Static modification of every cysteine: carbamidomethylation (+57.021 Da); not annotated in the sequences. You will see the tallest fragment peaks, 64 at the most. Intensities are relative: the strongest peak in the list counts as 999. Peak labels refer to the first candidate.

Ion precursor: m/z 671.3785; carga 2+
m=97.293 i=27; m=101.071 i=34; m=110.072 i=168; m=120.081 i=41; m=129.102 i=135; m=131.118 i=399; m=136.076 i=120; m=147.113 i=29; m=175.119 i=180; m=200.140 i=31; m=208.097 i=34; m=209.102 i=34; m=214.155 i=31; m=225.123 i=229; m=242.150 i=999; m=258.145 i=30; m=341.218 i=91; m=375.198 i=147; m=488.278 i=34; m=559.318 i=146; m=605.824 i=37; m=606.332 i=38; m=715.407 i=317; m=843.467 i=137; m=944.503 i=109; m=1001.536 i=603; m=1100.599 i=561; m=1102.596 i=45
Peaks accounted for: 242.150 [b2], 1001.536 [y10], 1100.599 [y11], 715.407 [y7], 225.123 [b2-NH3], 175.119 [y1], 375.198 [y3], 559.318 [y5], 843.467 [y8], 944.503 [y9], 341.218 [b3], 606.332 [y12-H2O++ 13C], 605.824 [y12-H2O++], 488.278 [y4], 101.071 [imm Q], 214.155 [a2], 258.145 [internal VGT]
Peptide: LQVGTQGVAIAER, 0.99
Mods: none
Precursor mass error: +0.9 ppm
Share of listed intensity explained: 78%
Bonds covered: 9 of 12
Species: Caulobacter vibrioides
Observed mass: 1340.742 Da
Order taken from the database: L1-Q2, G7-V8, A11-E12

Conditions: The sample material stems from Caulobacter vibrioides. Sample details: strain: NA1000 derivative; material: cells; extract: anti-FLAG co-immunoprecipitation after formaldehyde crosslinking. Protein cleavage by trypsin. MS instrument: Q Exactive Plus | fragmentation: HCD.